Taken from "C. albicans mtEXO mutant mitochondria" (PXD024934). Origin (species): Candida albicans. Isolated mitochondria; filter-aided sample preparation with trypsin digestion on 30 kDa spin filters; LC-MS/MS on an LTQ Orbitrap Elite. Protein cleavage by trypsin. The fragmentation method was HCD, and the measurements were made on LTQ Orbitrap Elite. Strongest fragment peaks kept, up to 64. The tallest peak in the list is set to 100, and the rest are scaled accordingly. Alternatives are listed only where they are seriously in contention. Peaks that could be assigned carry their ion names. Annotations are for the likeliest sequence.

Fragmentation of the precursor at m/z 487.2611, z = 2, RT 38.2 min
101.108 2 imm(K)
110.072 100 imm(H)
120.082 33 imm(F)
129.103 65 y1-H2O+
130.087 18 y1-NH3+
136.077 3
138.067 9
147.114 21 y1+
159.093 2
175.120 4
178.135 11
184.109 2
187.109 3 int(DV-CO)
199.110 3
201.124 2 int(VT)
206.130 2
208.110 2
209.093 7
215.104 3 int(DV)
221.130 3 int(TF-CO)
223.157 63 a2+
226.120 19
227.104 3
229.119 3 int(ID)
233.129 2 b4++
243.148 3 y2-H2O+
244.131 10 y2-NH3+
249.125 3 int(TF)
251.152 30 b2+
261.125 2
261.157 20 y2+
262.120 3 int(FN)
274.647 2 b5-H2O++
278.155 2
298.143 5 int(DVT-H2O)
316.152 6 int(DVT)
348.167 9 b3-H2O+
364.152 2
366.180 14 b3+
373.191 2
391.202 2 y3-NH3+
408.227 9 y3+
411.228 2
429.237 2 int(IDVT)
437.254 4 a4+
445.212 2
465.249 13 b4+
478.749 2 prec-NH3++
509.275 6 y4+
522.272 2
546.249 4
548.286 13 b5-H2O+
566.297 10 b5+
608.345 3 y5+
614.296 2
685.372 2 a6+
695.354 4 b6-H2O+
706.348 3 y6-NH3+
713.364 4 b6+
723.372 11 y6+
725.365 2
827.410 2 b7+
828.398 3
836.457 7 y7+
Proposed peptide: HIDVTFNK
Confidence: very high, 99%
Runners-up: none found
PTMs: none; Formula: C44H68N12O13; Mass error: +4.9 ppm; Bonds covered: 7 of 7; From protein: Large ribosomal subunit protein uL6 (RPL9B, Q5AEN2); Position in protein: 40-47; Protein's organism: Candida albicans; Measured neutral mass: 972.508 Da; Order not shown by the fragments: none